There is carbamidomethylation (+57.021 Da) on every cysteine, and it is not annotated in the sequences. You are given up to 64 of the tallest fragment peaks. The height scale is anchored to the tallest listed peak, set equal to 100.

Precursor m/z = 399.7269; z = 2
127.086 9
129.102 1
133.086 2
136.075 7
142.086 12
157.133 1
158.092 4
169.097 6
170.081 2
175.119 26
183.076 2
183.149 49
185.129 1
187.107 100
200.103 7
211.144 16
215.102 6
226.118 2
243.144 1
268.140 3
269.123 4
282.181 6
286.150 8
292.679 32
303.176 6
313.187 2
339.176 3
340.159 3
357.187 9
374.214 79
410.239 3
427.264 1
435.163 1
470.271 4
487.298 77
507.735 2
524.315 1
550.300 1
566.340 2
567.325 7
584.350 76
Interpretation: DVPLAQR
Estimated confidence: 0.99
Molecular formula: C34H59N11O11
Precursor mass error: -0.4 ppm
Backbone bonds with an ion: 5 of 6
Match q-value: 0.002
Measured neutral mass: 797.439 Da
Fragment matches:
a(2) 187.107
y(3) 374.214
y(4) 487.298
y(5) 584.350
internal PL-CO 183.149
y(5)++ 292.679
y(1) 175.119
internal PL 211.144
y(3)-NH3 357.187
y(2)-NH3 286.150
y(5)-NH3 567.325
internal AQ 200.103
y(2) 303.176
internal PLA 282.181
b(2) 215.102
y(4)-NH3 470.271
y(1)-NH3 158.092
internal PLAQ 410.239
internal LAQ 313.187
internal LA-CO 157.133
internal LA 185.129

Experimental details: The sample is from Arabidopsis thaliana. Sample details: material: recombinant GST-RCD1 protein; treatment: in vitro kinase assay with GST-PPK4; extract: TiO2 phosphopeptide enrichment. Proteolysis was carried out with trypsin. Fragmentation: HCD; instrument: Q Exactive HF.